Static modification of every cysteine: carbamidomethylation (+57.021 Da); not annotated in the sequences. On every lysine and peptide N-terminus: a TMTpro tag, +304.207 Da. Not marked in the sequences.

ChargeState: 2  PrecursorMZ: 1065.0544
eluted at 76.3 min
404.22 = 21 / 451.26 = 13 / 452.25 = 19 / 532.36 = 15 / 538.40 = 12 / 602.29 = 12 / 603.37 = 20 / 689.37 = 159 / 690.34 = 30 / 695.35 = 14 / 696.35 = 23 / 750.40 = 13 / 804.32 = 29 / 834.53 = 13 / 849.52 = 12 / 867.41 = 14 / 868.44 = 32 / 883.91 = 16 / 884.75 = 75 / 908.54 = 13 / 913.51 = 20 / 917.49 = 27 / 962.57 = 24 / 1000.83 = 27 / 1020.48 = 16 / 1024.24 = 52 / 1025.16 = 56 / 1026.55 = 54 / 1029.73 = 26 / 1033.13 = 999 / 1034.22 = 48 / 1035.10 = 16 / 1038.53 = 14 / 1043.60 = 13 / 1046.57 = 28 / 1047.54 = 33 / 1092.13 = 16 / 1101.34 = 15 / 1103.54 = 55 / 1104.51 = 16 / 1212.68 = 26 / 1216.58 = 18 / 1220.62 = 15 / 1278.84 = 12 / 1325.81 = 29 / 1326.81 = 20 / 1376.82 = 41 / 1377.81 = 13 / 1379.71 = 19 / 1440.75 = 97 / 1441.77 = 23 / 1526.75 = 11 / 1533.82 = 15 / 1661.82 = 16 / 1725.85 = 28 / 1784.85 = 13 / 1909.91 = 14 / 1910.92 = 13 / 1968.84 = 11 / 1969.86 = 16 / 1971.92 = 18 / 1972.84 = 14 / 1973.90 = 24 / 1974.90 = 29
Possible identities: {"VQAM[+15.9949]YIWIDGTGEGLR": "very strong"}
Mods: oxidation on M4 | Mass error: -0.2 ppm | Share of listed intensity explained: 22% | Backbone bonds with an ion: 5 of 15 | Protein's organism: Homo sapiens | Neutral mass: 2128.094 Da | Residues whose order the peaks leave open: Q2-I6, G10-R16
Marked peaks:
  404.22 b1
  689.37 y7
  804.32 y8
  917.49 y9
  1026.55 b6
  1103.54 y10
  1104.51 y10 isotope
  1212.68 b7
  1325.81 b8
  1326.81 b8 isotope
  1440.75 b9
  1441.77 b9 isotope
  1725.85 y15

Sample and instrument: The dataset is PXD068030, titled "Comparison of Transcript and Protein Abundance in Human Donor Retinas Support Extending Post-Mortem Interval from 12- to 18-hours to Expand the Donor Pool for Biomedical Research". The specimen is from Homo sapiens. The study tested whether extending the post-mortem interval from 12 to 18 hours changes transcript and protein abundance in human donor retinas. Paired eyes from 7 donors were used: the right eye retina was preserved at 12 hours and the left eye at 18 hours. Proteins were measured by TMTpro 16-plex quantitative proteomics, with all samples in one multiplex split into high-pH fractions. The sample: material: retina (macular punch inferior to fovea); mixed in multiplex: post-mortem interval 12 h and 18 h, 7 donors; fraction: high pH fraction 26% acetonitrile. Digestion enzyme: trypsin. Which instrument and fragmentation? Orbitrap Eclipse and CID. Fragment masses are of low resolution, good to about 0.5 m/z.